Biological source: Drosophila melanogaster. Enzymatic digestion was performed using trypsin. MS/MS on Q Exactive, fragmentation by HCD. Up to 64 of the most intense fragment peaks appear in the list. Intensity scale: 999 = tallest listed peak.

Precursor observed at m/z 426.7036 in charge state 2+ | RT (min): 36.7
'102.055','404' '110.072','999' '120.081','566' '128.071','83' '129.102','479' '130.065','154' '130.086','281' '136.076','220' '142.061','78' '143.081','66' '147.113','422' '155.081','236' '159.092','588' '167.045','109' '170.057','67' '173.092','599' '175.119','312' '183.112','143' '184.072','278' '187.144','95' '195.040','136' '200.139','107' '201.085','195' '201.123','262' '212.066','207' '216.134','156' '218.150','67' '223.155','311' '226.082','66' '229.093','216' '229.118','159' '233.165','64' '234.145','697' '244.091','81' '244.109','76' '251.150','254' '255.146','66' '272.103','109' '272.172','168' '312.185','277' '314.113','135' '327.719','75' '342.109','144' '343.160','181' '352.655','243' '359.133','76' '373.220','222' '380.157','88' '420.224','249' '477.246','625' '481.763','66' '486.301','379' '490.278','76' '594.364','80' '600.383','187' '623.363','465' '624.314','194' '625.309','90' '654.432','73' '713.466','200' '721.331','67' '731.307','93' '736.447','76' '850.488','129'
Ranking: {"NNFGWSK": "99%"}
Modifications: none | Formula: C39H53N11O11 | Theoretical neutral mass: 851.3926 Da | Order not shown by the fragments: none
Interpreted peaks:
'102.055','404'(n/a) '110.072','999'(n/a) '120.081','566'(imm(F)) '128.071','83'(n/a) '129.102','479'(y1-H2O) '130.065','154'(n/a) '130.086','281'(y1-NH3) '136.076','220'(n/a) '142.061','78'(n/a) '143.081','66'(n/a) '147.113','422'(y1) '155.081','236'(n/a) '159.092','588'(imm(W)) '167.045','109'(n/a) '170.057','67'(n/a) '173.092','599'(n/a) '175.119','312'(n/a) '183.112','143'(n/a) '184.072','278'(n/a) '187.144','95'(n/a) '195.040','136'(n/a) '200.139','107'(n/a) '201.085','195'(n/a) '201.123','262'(n/a) '212.066','207'(b2-NH3) '216.134','156'(y2-H2O) '218.150','67'(n/a) '223.155','311'(n/a) '226.082','66'(n/a) '229.093','216'(b2) '229.118','159'(n/a) '233.165','64'(n/a) '234.145','697'(y2) '244.091','81'(n/a) '244.109','76'(n/a) '251.150','254'(n/a) '255.146','66'(n/a) '272.103','109'(n/a) '272.172','168'(n/a) '312.185','277'(n/a) '314.113','135'(n/a) '327.719','75'(n/a) '342.109','144'(n/a) '343.160','181'(n/a) '352.655','243'(n/a) '359.133','76'(b3-NH3) '373.220','222'(n/a) '380.157','88'(n/a) '420.224','249'(y3) '477.246','625'(y4) '481.763','66'(n/a) '486.301','379'(n/a) '490.278','76'(n/a) '594.364','80'(n/a) '600.383','187'(n/a) '623.363','465'(n/a) '624.314','194'(y5) '625.309','90'(n/a) '654.432','73'(n/a) '713.466','200'(n/a) '721.331','67'(y6-NH3) '731.307','93'(n/a) '736.447','76'(n/a) '850.488','129'(n/a)